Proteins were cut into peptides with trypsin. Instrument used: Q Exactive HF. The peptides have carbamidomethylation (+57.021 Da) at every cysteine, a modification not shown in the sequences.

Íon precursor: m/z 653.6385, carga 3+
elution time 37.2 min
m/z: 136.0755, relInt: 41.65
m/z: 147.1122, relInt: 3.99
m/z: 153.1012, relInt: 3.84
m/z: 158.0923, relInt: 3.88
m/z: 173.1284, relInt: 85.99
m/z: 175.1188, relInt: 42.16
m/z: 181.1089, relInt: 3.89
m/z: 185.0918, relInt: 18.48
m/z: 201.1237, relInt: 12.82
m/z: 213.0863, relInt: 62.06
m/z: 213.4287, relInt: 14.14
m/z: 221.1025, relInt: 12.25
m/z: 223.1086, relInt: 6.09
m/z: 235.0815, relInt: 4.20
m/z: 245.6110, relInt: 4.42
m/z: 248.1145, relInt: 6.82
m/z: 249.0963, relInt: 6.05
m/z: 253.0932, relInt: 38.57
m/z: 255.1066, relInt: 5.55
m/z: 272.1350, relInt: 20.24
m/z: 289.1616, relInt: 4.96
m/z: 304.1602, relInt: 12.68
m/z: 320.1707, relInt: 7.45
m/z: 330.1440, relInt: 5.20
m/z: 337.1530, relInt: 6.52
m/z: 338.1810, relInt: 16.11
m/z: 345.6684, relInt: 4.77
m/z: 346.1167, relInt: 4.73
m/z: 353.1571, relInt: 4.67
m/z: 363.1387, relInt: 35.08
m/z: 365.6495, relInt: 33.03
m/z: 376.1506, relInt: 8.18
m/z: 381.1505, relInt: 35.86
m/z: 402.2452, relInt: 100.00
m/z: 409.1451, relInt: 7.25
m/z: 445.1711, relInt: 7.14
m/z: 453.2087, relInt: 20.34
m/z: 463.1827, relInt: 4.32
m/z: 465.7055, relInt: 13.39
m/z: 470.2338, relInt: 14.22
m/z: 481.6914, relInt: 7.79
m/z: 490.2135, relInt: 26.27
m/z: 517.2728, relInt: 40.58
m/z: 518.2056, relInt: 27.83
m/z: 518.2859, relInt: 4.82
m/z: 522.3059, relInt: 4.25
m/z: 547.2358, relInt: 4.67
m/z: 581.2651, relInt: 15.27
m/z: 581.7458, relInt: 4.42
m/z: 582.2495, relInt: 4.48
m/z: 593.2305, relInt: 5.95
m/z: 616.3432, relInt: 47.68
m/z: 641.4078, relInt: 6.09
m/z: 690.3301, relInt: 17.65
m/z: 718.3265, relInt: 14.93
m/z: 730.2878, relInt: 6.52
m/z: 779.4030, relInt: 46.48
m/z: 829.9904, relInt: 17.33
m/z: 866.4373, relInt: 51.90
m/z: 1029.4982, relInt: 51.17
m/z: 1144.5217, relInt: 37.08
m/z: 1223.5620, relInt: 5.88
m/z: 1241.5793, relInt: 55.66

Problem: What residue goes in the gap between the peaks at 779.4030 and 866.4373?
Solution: Gap of 87.0343 observed, consistent with residue mass 87.0320 for serine (S).

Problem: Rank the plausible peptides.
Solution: SLHDQHPDYSYVDLNR
P(correct): 99%
Other contenders: n/a

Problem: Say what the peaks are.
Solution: 136.0755 Imm-Y, 158.0923 y1-NH3+, 173.1284 a2+, 175.1188 y1+, 185.0918 int(PD-CO), 201.1237 b2+, 213.0863 int(PD), 253.0932 int(HD), 272.1350 y2-NH3+, 289.1616 y2+, 320.1707 b3-H2O+, 338.1810 b3+, 376.1506 int(PDY), 381.1505 int(HDQ), 402.2452 y3+, 453.2087 b4+, 463.1827 int(PDYS), 465.7055 b8++, 517.2728 y4+, 547.2358 b9++, 581.2651 b5+, 581.7458 b10-H2O++, 582.2495 b10-H2O++ isotope, 616.3432 y5+, 690.3301 a6+, 718.3265 b6+, 779.4030 y6+, 866.4373 y7+, 1029.4982 y8+, 1144.5217 y9+, 1223.5620 y10-H2O+, 1241.5793 y10+

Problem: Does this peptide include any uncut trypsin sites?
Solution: None were missed.

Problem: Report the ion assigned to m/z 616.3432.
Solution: Assignment for m/z 616.3432: y5+, i.e. the last 5 residues (VDLNR), charge 1+.